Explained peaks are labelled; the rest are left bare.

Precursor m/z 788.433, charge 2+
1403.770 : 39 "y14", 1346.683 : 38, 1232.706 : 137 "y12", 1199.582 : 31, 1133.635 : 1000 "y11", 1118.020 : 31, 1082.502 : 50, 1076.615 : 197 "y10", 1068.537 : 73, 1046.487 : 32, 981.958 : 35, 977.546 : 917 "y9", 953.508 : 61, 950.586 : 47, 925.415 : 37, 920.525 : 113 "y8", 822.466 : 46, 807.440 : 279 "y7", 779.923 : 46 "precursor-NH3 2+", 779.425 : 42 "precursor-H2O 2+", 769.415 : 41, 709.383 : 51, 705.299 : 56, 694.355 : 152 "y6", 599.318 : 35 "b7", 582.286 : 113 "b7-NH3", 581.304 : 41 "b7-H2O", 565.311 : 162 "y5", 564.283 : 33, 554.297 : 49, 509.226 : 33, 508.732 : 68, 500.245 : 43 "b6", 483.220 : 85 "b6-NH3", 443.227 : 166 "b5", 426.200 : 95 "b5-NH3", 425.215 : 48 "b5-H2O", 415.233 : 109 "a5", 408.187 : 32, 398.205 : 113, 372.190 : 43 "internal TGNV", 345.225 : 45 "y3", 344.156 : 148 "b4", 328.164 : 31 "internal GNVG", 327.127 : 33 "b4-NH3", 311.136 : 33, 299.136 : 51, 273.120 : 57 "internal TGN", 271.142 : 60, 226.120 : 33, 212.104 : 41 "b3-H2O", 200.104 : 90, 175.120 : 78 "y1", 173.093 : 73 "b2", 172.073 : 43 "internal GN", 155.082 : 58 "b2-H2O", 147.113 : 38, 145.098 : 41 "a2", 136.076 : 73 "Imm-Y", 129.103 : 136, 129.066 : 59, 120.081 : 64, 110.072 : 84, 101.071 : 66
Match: ATGNVGVGIIEGYGLR
Confidence: very strong, 99%
Elemental formula: C69H114N20O22; Theoretical neutral mass: 1574.8417 Da; Share of listed intensity explained: 73%; Protein's organism: Nitratidesulfovibrio vulgaris; Neutral mass: 1574.851 Da; Order not shown by the fragments: A1-T2, G3-N4, G12-Y13, G14-L15
Likely interfering peptide: GAAAELHNHDFMDMIYRGWK, charge 3, m/z 788.04; its peaks: b2 129.066, y1 147.113, b3 200.104, b4 271.142, y5 709.383, y6 822.466, y7 953.508, y8 1068.537, y9 1199.582

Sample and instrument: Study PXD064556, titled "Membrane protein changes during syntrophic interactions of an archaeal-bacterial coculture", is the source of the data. Organisms in this study: Nitratidesulfovibrio vulgaris str. Hildenborough and Methanococcus maripaludis S2. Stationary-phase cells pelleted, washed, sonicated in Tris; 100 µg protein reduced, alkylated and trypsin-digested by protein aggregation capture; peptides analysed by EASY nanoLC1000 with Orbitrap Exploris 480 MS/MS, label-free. Cleaved with trypsin. The instrument was Orbitrap Exploris 480, and the fragmentation method was HCD.